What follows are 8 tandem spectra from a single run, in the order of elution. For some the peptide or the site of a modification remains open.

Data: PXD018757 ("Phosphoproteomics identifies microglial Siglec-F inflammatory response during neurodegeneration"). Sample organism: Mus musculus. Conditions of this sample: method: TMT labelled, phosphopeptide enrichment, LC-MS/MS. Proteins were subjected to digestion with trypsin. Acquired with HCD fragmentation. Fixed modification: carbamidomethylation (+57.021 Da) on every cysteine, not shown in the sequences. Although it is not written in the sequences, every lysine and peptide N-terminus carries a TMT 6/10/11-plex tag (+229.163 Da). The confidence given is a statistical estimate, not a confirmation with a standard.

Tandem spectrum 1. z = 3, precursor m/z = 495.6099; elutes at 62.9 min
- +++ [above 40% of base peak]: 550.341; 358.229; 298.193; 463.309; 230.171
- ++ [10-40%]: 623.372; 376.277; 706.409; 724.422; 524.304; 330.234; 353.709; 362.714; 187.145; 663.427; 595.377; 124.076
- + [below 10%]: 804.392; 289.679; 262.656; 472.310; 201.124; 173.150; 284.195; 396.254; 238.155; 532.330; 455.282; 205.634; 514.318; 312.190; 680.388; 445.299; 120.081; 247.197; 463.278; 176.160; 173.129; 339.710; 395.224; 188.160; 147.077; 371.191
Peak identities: 173.13 -> internal VT-CO, 201.12 -> internal VT, 230.17 -> tag ion, 330.23 -> a1, 358.23 -> b1, 376.28 -> y1, 445.30 -> y2-H2O, 455.28 -> b2, 463.31 -> y2, 524.30 -> b3-H3PO4, 532.33 -> y3-H2O, 550.34 -> y3, 623.37 -> b4-H3PO4, 663.43 -> y4, 724.42 -> b5-H3PO4, 804.39 -> b5-H2O
Potential peptides: {"QPS[Phospho]VTISSK": "high, 99%"}
Cleavages seen: 6 of 8; Order taken from the database: S3-T5

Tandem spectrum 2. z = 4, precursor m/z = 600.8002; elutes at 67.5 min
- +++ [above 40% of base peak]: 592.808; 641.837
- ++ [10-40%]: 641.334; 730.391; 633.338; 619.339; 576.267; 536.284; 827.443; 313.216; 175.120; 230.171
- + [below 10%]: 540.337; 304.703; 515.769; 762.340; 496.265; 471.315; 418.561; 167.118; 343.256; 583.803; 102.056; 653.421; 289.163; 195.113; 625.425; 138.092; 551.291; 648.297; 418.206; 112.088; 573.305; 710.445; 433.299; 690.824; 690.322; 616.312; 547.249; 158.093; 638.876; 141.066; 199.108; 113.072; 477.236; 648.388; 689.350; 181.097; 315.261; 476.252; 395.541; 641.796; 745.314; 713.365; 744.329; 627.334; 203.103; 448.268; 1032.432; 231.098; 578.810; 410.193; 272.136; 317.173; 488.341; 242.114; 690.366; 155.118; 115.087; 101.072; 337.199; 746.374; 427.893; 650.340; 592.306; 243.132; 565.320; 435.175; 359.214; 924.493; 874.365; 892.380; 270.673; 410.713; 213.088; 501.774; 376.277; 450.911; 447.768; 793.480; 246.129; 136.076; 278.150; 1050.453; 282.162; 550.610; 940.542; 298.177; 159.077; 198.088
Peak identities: 101.07 -> Imm-Q, 102.06 -> Imm-E, 112.09 -> Imm-R-NH3, 136.08 -> Imm-Y, 158.09 -> y1-NH3, 167.12 -> internal PP-CO, 175.12 -> y1, 181.10 -> internal PT-H2O, 195.11 -> internal PP, 199.11 -> internal PT, 230.17 -> tag ion, 317.17 -> y5²⁺, 359.21 -> b1, 515.77 -> b7²⁺, 536.28 -> y4, 551.29 -> b8²⁺, 576.27 -> b3, 592.81 -> b9-H3PO4²⁺, 616.31 -> y5-NH3, 633.34 -> y5, 641.33 -> b10-H3PO4²⁺, 641.80 -> b9²⁺, 641.84 -> b10-H3PO4²⁺ M+1, 689.35 -> b4, 690.32 -> b10²⁺, 690.82 -> b10²⁺ M+1, 713.37 -> y6-NH3, 730.39 -> y6, 746.37 -> b5, 827.44 -> y7, 924.49 -> y8
Potential peptides: {"ECGLGQRAT[Phospho]PPPPPPPTYR": "high, 99%"}
Cleavages seen: 14 of 18; Order taken from the database: C2-G3, Q6-R7, P16-Y18

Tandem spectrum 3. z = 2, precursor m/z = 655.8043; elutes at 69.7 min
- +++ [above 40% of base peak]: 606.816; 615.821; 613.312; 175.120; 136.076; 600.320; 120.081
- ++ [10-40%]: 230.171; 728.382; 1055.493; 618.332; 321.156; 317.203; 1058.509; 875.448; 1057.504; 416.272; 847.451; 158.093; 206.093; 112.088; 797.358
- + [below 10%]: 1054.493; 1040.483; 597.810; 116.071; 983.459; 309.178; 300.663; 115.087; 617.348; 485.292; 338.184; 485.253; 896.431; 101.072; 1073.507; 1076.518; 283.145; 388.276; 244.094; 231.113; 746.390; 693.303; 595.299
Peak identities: 101.07 -> Imm-Q, 112.09 -> Imm-R-NH3, 120.08 -> Imm-F, 136.08 -> Imm-Y, 158.09 -> y1-NH3, 175.12 -> y1, 230.17 -> tag ion, 244.09 -> internal DQ, 317.20 -> b1, 321.16 -> y2-NH3, 338.18 -> y2, 388.28 -> a2, 416.27 -> b2, 485.25 -> y3, 485.29 -> b3-H3PO4, 595.30 -> y4-H2O, 600.32 -> b4-H3PO4, 606.82 -> parent-H3PO4²⁺, 613.31 -> y4, 728.38 -> b5-H3PO4, 797.36 -> y6-H3PO4, 875.45 -> b6-H3PO4, 896.43 -> y7-H3PO4
Potential peptides: {"SVS[Phospho]DQFYR": "high, 99%"}
Cleavages seen: 6 of 7; Order taken from the database: S3-D4

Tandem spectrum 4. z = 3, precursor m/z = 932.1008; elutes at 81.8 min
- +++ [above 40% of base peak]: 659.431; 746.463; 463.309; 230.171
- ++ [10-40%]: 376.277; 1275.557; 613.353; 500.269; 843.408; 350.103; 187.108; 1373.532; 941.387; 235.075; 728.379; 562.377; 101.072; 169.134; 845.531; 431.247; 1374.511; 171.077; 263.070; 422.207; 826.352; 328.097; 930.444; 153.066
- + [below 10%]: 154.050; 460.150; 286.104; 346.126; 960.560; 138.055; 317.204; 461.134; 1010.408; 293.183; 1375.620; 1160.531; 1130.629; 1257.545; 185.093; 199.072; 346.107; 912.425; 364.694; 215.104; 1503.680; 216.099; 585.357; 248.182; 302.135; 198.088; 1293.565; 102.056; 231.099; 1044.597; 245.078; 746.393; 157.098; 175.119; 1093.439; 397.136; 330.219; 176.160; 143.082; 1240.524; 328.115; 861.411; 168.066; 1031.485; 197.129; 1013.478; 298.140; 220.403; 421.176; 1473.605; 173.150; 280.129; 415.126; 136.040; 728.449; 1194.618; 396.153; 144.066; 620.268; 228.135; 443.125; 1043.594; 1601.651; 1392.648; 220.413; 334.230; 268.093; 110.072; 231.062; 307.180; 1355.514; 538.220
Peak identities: 101.07 -> Imm-Q, 102.06 -> Imm-E, 157.10 -> internal SP-CO, 169.13 -> internal PV-CO, 185.09 -> internal SP, 187.11 -> internal VS, 197.13 -> internal PV, 198.09 -> internal QS-H2O, 215.10 -> internal DV, 216.10 -> internal QS, 228.14 -> internal VQ, 230.17 -> tag ion, 231.06 -> internal DD, 231.10 -> internal TE, 235.08 -> internal SM[Oxidation], 245.08 -> internal ED, 263.07 -> internal M[Oxidation]D, 302.14 -> internal DVS, 317.20 -> b1, 328.12 -> internal TED-H2O, 330.22 -> y4²⁺, 346.13 -> internal TED, 350.10 -> internal SM[Oxidation]D, 376.28 -> y1, 431.25 -> b2, 463.31 -> y2, 500.27 -> b3-H3PO4, 562.38 -> y3, 613.35 -> b4-H3PO4, 659.43 -> y4, 728.38 -> b5-H3PO4, 728.45 -> y5-H2O, 746.46 -> y5, 826.35 -> b5, 843.41 -> b6-H3PO4, 845.53 -> y6, 930.44 -> b7-H3PO4, 941.39 -> b6, 960.56 -> y7, 1010.41 -> b7-H2O, 1031.49 -> b8-H3PO4, 1043.59 -> y8-CH4SO, 1130.63 -> y9-CH4SO, 1160.53 -> b9-H3PO4, 1194.62 -> y9, 1275.56 -> b10-H3PO4, 1355.51 -> b10-H2O, 1373.53 -> b10
Potential peptides: {"SNS[Phospho]LDDSTEDVQSM[Oxidation]DVSPVSK": "high, 99%"}
Cleavages seen: 13 of 20; Order taken from the database: S3-D5, S7-D10, V11-Q12, S13-M14

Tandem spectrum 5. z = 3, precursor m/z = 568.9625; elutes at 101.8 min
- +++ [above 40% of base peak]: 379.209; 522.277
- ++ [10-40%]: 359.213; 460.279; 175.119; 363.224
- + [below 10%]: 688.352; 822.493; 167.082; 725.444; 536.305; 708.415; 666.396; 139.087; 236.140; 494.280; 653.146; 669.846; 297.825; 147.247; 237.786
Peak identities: 175.12 -> y1, 359.21 -> b1, 363.22 -> y6²⁺, 460.28 -> y8²⁺, 494.28 -> a2, 522.28 -> b2, 536.31 -> parent-H3PO4³⁺, 688.35 -> b4-H3PO4, 708.42 -> y6-NH3, 725.44 -> y6, 822.49 -> y7
Potential peptides: {"EYPS[Phospho]PPPSPLRR": "high, 99%"}
Cleavages seen: 6 of 11; Order taken from the database: P3-S4, P7-R11

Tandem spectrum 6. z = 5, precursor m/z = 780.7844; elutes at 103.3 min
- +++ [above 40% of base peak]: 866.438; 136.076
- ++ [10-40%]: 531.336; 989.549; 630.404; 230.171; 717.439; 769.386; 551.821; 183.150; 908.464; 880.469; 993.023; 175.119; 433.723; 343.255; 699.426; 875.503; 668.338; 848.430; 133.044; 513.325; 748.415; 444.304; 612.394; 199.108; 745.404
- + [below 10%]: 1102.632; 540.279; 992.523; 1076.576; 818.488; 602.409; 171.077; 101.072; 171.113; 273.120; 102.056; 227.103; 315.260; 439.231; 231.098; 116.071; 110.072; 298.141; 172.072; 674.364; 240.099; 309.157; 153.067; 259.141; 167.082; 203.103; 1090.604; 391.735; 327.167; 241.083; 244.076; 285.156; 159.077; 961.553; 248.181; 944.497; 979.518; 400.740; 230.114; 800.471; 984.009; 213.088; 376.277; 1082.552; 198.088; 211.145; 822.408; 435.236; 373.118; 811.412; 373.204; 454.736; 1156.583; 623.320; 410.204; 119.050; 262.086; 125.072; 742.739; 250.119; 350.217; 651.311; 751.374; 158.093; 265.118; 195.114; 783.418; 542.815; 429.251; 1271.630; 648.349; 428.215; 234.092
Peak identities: 101.07 -> Imm-Q, 102.06 -> Imm-E, 133.04 -> Imm-C(cam), 136.08 -> Imm-Y, 158.09 -> y1-NH3, 159.08 -> internal TG, 171.11 -> internal PT-CO, 172.07 -> internal GN, 175.12 -> y1, 183.15 -> internal PI-CO, 195.11 -> internal PP, 199.11 -> internal PT, 203.10 -> internal TE-CO, 211.15 -> internal PI, 213.09 -> internal TE-H2O, 227.10 -> internal PE, 230.11 -> internal TQ, 230.17 -> tag ion, 231.10 -> internal TE, 234.09 -> internal CT-CO, 244.08 -> internal CT-H2O, 259.14 -> y2-NH3, 262.09 -> internal CT, 265.12 -> internal TY, 273.12 -> internal TGN, 285.16 -> internal GNL, 298.14 -> internal PEA, 309.16 -> internal PTQ-H2O, 315.26 -> a1, 327.17 -> internal PTQ, 343.26 -> b1, 428.22 -> internal PTQT, 433.72 -> y7²⁺, 439.23 -> y3, 444.30 -> b2, 513.33 -> b3-H2O, 531.34 -> b3, 540.28 -> y4, 602.41 -> a4, 612.39 -> b4-H2O, 630.40 -> b4, 648.35 -> internal PPRPEA, 651.31 -> y5-NH3, 668.34 -> y5, 674.36 -> internal PPPRPE, 699.43 -> b5-H2O, 717.44 -> b5, 751.37 -> y6-H2O, 769.39 -> y6, 800.47 -> b6-H2O, 818.49 -> b6, 848.43 -> y7-H2O, 866.44 -> y7, 875.50 -> b7, 961.55 -> a8, 979.52 -> y8, 984.01 -> y17-NH3²⁺, 989.55 -> b8, 992.52 -> y17²⁺, 993.02 -> y17²⁺ M+1, 1076.58 -> y9, 1102.63 -> b9
Potential peptides: {"ITSVSTGNLCTEEQS[Phospho]PPPRPEAYPIPTQTYTR": "medium, 80%", "ITSVSTGNLCT[Phospho]EEQSPPPRPEAYPIPTQTYTR": "very low, 15%"}

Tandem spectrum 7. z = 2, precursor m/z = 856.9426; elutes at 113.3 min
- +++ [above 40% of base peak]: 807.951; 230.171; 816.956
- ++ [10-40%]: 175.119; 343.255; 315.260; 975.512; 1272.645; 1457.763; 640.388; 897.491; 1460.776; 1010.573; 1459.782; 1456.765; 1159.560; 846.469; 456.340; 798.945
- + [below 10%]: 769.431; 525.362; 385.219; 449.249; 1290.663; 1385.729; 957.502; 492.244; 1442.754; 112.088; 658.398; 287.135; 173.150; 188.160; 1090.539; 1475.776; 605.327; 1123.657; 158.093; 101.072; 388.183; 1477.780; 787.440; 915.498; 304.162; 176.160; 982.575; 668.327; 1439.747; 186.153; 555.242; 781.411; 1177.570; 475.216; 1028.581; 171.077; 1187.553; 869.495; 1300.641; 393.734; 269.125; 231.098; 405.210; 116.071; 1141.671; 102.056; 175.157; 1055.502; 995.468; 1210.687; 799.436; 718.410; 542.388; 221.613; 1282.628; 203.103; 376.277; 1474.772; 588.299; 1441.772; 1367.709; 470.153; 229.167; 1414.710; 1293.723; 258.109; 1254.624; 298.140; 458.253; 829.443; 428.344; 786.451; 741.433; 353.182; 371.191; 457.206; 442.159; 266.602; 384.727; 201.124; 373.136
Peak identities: 101.07 -> Imm-Q, 102.06 -> Imm-E, 112.09 -> Imm-R-NH3, 158.09 -> y1-NH3, 175.12 -> y1, 201.12 -> internal LS, 203.10 -> internal TE-CO, 230.17 -> tag ion, 231.10 -> internal TE, 258.11 -> internal EQ, 287.14 -> y2-NH3, 304.16 -> y2, 315.26 -> a1, 343.26 -> b1, 353.18 -> internal EQL-H2O, 371.19 -> internal EQL, 373.14 -> internal DEQ, 388.18 -> y3-NH3, 405.21 -> y3, 428.34 -> a2, 456.34 -> b2, 475.22 -> y4-NH3, 492.24 -> y4, 525.36 -> b3-H3PO4, 588.30 -> y5-NH3, 605.33 -> y5, 640.39 -> b4-H3PO4, 718.41 -> y6, 769.43 -> b5-H3PO4, 807.95 -> parent-H3PO4²⁺, 829.44 -> y7-NH3, 846.47 -> y7, 897.49 -> b6-H3PO4, 957.50 -> y8-H2O, 975.51 -> y8, 995.47 -> b6, 1010.57 -> b7-H3PO4, 1090.54 -> y9, 1123.66 -> b8-H3PO4, 1159.56 -> y10-H3PO4, 1210.69 -> b9-H3PO4, 1272.65 -> y11-H3PO4, 1290.66 -> b9-H2O
Potential peptides: {"ILS[Phospho]DEQLLSTER": "high, 99%"}
Cleavages seen: 11 of 11; Order taken from the database: none

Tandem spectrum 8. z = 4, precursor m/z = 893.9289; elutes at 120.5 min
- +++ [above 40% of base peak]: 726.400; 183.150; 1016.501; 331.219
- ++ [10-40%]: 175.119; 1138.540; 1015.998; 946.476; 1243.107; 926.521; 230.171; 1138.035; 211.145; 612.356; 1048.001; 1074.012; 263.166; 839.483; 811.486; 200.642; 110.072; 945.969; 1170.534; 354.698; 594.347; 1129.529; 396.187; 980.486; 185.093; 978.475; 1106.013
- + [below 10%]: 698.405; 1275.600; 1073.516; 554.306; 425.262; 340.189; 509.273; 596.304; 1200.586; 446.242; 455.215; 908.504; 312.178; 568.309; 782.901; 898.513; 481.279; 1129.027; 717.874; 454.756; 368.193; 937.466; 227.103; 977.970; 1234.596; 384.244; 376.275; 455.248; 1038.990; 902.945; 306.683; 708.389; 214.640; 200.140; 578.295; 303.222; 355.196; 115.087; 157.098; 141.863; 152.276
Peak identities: 110.07 -> Imm-H, 175.12 -> y1, 230.17 -> tag ion, 303.22 -> a1, 312.18 -> y2, 331.22 -> b1, 340.19 -> internal PIE, 396.19 -> internal PPSN, 425.26 -> y3, 455.22 -> internal PIED, 509.27 -> internal PPSNL, 554.31 -> y4, 594.35 -> b4-H2O, 596.30 -> internal PPSNLS, 612.36 -> b4, 698.41 -> a5, 708.39 -> b5-H2O, 726.40 -> b5, 811.49 -> a6, 839.48 -> b6, 908.50 -> b7-H2O, 926.52 -> b7, 945.97 -> y16-CH4SO²⁺, 946.48 -> y16-CH4SO²⁺ M+1, 977.97 -> y16²⁺, 1048.00 -> y18-H3PO4²⁺
Potential peptides: {"TPPSNLSPIEDAS[Phospho]PTEELRQAAEM[Oxidation]EELHR": "fairly high, 85%"}
Cleavages seen: 10 of 28; Order taken from the database: P2-S4, P8-S13, P14-E25